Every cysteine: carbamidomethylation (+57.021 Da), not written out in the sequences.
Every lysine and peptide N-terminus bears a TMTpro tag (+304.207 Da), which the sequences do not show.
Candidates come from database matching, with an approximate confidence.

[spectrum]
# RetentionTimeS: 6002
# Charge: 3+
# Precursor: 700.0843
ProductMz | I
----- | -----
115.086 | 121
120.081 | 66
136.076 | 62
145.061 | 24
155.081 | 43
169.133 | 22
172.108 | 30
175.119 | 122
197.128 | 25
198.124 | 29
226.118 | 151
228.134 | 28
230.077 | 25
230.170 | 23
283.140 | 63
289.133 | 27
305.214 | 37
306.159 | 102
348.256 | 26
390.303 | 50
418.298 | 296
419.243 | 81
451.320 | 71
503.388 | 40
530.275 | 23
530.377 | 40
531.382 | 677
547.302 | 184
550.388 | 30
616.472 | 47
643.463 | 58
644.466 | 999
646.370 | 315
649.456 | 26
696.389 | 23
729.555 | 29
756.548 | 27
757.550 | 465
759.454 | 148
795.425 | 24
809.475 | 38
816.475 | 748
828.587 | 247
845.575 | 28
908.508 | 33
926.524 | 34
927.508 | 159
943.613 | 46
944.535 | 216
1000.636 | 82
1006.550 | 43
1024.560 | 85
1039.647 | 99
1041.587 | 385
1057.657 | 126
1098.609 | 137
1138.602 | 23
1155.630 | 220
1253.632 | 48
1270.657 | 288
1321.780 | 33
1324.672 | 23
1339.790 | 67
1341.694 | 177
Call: LIILAN[+0.9840]GGPQGLVQIMR (0.99)
Mods: deamidation on N6
Intensity explained: 89%
Bonds covered: 16 of 16
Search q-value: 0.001
Explained peaks:
155.081: internal-GP
175.119: y1
198.124: internal-PQ-CO
226.118: internal-PQ
228.134: internal-VQ
230.077: internal-N[+0.9840]GG
283.140: internal-GPQ
289.133: y2-NH3
305.214: intact tag
306.159: y2
390.303: a1
418.298: b1
419.243: y3
503.388: a2
530.275: y4-NH3
531.382: b2
547.302: y4
616.472: a3
644.466: b3
646.370: y5
729.555: a4
757.550: b4
759.454: y6
816.475: y7
828.587: b5
927.508: y8-NH3
943.613: b6
944.535: y8
1000.636: b7
1024.560: y9-NH3
1039.647: b8-H2O
1041.587: y9
1057.657: b8
1098.609: y10
1138.602: y11-NH3
1155.630: y11
1253.632: y12-NH3
1270.657: y12
1321.780: b11-H2O
1324.672: y13-NH3
1339.790: b11
1341.694: y13

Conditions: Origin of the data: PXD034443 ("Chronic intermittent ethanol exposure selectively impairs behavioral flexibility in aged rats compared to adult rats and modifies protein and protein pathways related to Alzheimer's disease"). The origin of the sample is Rattus norvegicus. Digest: trypsin. Instrument: Q Exactive HF.